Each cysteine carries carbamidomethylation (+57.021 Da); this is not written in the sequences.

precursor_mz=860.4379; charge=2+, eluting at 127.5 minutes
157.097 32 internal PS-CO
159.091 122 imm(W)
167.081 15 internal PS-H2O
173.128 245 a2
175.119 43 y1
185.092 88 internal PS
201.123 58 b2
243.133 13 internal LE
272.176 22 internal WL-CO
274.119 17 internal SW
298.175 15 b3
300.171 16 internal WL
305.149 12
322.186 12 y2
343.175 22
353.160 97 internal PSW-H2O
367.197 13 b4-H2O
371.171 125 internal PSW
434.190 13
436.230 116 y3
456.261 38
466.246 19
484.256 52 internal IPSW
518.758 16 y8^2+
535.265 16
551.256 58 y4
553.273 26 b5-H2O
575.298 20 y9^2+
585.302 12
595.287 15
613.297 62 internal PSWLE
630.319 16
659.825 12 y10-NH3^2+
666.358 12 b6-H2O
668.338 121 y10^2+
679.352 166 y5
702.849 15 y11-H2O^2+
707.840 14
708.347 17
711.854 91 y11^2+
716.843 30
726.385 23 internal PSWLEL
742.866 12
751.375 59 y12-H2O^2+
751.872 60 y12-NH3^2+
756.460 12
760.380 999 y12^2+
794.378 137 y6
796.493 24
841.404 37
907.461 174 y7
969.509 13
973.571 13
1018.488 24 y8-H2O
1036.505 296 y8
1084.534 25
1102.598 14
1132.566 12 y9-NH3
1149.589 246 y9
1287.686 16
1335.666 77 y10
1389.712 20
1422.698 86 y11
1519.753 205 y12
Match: SIPSWLELDKDNFR [near certain, 99%]
Mods: none | Elemental formula: C78H118N20O24 | Mass error: -0.9 ppm | Bonds covered: 12 of 13 | Neutral mass: 1718.861 Da

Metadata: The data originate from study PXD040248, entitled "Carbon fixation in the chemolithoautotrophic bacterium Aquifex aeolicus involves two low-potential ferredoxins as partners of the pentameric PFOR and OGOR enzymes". This sample is of Aquifex aeolicus origin. The sample: strain: VF5; material: cells; medium: SME mineral medium with thiosulfate under H2/CO2; time: late exponential phase; extract: total protein extract (5% SDS), S-Trap digestion. Peptides were produced with trypsin as the protease. Acquisition: HCD on Q Exactive.